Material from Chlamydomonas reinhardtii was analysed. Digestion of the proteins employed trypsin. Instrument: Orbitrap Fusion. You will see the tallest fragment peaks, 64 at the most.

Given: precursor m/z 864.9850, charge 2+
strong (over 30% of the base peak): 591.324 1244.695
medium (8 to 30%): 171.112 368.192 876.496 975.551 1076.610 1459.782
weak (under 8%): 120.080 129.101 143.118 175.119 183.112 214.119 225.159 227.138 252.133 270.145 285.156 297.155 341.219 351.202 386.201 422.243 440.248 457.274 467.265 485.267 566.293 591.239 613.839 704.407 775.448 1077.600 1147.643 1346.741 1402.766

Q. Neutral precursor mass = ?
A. That works out to 1727.955 Da: (m/z − 1.00728) × 2.

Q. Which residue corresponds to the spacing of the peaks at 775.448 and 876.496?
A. For a gap of 101.048, the match is threonine (T), with residue mass 101.048.

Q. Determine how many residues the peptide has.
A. 18 residues long.

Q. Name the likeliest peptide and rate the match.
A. {"VAVGGTPATVTAIPFATR": "confident, 99%"}

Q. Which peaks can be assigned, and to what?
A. 1244.695 is y12, 591.324 is y5, 876.496 is y8, 1076.610 is y10, 975.551 is y9, 171.112 is b2, 1459.782 is y15, 704.407 is y6, 775.448 is y7, 1147.643 is y11, 175.119 is y1, 1402.766 is y14, 613.839 is y12-H2O++, 270.145 is int. TPA, 467.265 is b6-H2O, 457.274 is a6, 143.118 is a2, 285.156 is int. AVGG, 120.080 is imm. F, 252.133 is int. TPA-H2O, 485.267 is b6, 214.119 is int. VGG

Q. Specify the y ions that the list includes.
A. y1, y5, y6, y7, y8, y9, y10, y11, y12, y14 and y15.

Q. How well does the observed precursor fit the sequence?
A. Theoretical m/z = 864.9858, thus error = -0.9 ppm.